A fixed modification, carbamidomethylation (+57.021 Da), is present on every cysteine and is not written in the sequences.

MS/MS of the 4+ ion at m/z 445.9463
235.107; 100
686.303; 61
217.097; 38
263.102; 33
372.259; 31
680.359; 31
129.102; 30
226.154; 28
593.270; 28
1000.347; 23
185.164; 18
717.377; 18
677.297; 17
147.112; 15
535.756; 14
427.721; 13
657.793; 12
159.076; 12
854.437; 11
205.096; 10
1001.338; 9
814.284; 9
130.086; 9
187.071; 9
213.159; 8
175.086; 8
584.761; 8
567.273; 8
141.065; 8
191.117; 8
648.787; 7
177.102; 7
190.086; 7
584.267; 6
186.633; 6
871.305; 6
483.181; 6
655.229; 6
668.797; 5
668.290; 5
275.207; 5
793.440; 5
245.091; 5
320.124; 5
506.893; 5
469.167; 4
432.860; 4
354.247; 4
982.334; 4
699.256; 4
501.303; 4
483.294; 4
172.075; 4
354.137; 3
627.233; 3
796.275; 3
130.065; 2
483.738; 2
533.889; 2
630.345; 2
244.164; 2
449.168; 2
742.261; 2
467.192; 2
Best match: FDFGEDSEHSEEPKK - 0.99
Modified residues: none; Theoretical neutral mass: 1779.7588 Da; Mass error: -1.5 ppm; Bonds covered: 12 of 14; Species: Homo sapiens; Order taken from the database: F1-D2, S7-E8
Annotated peaks:
129.102 → y1-H2O
130.086 → y1-NH3
147.112 → y1
159.076 → int GE-CO
177.102 → int FG-CO
186.633 → y3^2
187.071 → int GE
205.096 → int FG
226.154 → int PK
235.107 → a2
245.091 → b2-H2O
263.102 → b2
275.207 → y2
320.124 → int DFG
354.137 → int SEH
354.247 → y3-H2O
372.259 → y3
427.721 → y7^2
449.168 → int DFGE
467.192 → b4
469.167 → int DSEH
483.181 → int EHSE
483.294 → y4-H2O
501.303 → y4
506.893 → y13^3
535.756 → y9^2
584.267 → y10-H2O^2
584.761 → y10-NH3^2
593.270 → y10^2
630.345 → y5
648.787 → y11-H2O^2
657.793 → y11^2
677.297 → y12-H2O^2
686.303 → y12^2
717.377 → y6
854.437 → y7

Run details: The sample originates from Homo sapiens. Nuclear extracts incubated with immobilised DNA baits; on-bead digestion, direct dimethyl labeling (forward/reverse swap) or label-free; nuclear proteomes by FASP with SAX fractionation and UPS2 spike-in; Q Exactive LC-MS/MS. Recorded for this sample: strain: K562; treatment: none (nuclear proteome); extract: nuclear extract, FASP digest; method: label-free, SAX fractionation; fraction: SAX pH 4. Proteolysis was carried out with trypsin. The fragmentation method was HCD.